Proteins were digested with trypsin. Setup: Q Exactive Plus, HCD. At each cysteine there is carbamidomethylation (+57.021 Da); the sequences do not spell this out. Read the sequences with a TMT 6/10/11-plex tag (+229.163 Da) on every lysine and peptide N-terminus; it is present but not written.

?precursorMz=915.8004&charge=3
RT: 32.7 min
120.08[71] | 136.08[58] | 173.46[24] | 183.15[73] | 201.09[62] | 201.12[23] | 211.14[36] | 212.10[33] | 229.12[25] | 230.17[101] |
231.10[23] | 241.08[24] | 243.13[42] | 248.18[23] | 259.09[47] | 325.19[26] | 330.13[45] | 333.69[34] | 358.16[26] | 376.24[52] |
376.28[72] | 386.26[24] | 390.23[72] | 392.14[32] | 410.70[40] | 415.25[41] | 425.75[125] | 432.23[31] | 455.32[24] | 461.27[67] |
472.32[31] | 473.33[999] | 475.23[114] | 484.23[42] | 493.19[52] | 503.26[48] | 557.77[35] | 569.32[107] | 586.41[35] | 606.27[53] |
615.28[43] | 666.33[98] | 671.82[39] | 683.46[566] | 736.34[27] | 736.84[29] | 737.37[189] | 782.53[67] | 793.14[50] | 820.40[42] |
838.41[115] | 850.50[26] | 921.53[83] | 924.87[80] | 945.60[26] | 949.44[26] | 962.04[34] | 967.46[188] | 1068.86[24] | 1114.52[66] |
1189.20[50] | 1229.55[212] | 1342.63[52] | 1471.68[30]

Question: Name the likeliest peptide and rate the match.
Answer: SDAYATEFDLEAEEYVPIPK
P(correct): 0.99

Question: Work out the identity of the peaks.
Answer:
  120.08 Imm-F
  136.08 Imm-Y
  183.15 int PI-CO
  201.09 int EA
  201.12 int DL-CO
  211.14 int PI
  229.12 int DL
  230.17 cleaved tag
  231.10 int TE
  241.08 int EE-H2O
  243.13 int LE
  259.09 int EE
  330.13 int EAE
  358.16 int DLE
  376.28 y1
  392.14 int EFD
  432.23 b2
  455.32 y2-H2O
  473.33 y2
  493.19 int TEFD
  503.26 b3
  586.41 y3
  666.33 b4
  683.46 y4
  737.37 b5
  782.53 y5
  820.40 b6-H2O
  838.41 b6
  945.60 y6
  949.44 b7-H2O
  967.46 b7
  1114.52 b8
  1229.55 b9
  1342.63 b10
  1471.68 b11